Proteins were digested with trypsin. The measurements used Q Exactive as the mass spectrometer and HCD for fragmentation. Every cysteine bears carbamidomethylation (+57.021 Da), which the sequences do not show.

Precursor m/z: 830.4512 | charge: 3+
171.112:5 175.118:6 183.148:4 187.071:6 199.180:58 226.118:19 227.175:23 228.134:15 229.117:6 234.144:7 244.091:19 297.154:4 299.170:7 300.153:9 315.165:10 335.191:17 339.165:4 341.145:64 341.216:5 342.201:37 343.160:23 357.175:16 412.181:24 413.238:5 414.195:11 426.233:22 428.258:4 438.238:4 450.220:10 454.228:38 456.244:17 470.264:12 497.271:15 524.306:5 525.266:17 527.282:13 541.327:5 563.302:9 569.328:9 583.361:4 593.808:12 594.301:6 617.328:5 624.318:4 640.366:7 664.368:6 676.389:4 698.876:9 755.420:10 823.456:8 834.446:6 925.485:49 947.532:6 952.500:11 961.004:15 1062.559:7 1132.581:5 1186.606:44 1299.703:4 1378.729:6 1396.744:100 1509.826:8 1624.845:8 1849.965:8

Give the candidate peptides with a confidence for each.
LLDAGVAPQDIPLPHEFILDTSK
Reliability: 0.99

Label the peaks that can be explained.
* 171.112 = internal VA
* 187.071 = internal DA
* 199.180 = a2
* 226.118 = internal PQ
* 227.175 = b2
* 228.134 = internal AGV
* 229.117 = internal LD
* 234.144 = y2
* 244.091 = internal QD
* 297.154 = internal APQ
* 299.170 = internal AGVA
* 300.153 = internal LDA
* 335.191 = y3
* 341.145 = internal PQD
* 342.201 = b3
* 343.160 = internal DAGV
* 357.175 = internal QDI
* 412.181 = internal APQD
* 413.238 = b4
* 450.220 = y4
* 454.228 = internal PQDI
* 470.264 = b5
* 563.302 = y5
* 569.328 = b6
* 593.808 = y10++
* 640.366 = b7
* 664.368 = internal PQDIPL
* 676.389 = y6
* 698.876 = y12++
* 755.420 = y13++
* 823.456 = y7
* 925.485 = y16++
* 952.500 = y8
* 961.004 = y17++
* 1186.606 = y10
* 1299.703 = y11
* 1378.729 = y12-H2O
* 1396.744 = y12
* 1509.826 = y13
* 1624.845 = y14
* 1849.965 = y16

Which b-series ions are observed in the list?
b2, b3, b4, b5, b6 and b7.

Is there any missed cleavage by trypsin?
Zero missed sites.

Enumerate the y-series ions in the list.
y2, y3, y4, y5, y6, y7, y8, y10, y11, y12, y13, y14, y16 and y17.